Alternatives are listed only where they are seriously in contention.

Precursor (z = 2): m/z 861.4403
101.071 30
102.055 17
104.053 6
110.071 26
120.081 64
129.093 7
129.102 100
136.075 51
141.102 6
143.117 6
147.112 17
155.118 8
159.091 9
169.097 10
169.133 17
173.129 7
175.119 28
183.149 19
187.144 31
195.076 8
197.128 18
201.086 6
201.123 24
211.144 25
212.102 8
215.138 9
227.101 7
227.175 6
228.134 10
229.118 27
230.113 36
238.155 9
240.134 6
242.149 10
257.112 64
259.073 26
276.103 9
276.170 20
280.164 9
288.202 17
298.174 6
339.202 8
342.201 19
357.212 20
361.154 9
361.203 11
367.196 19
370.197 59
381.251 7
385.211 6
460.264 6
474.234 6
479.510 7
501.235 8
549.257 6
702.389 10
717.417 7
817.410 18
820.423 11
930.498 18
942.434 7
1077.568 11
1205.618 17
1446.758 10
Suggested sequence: QM[Oxidation]IQQFLDELVWR
Confidence: 0.99
Next best: none in contention
Modified residues: oxidation on M2; Formula: C78H120N20O22S; Calculated mass: 1720.8607 Da; Backbone bonds with an ion: 9 of 12; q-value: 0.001; From protein: Relative of woc, isoform C (row, A0A0B4KER0); Position in protein: 523-535; Precursor neutral mass: 1720.866 Da; Residues whose order the peaks leave open: Q1-M2, I3-Q4, E9-L10
Marked peaks: 120.081 is imm F, 101.071 is a1, 175.119 is y1, 259.073 is b2-NH3, 342.201 is int. ELV, 817.410 is y6, 930.498 is y7, 102.055 is imm E, 1205.618 is y9, 361.203 is y2, 1077.568 is y8, 1446.758 is y11, 702.389 is y5, 159.091 is imm W, 276.103 is b2, 212.102 is b2-CH4SO, 104.053 is imm M, 460.264 is y3

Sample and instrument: Sample organism: Drosophila melanogaster. The digesting enzyme was trypsin. Fragment spectra were generated by HCD and measured on Q Exactive.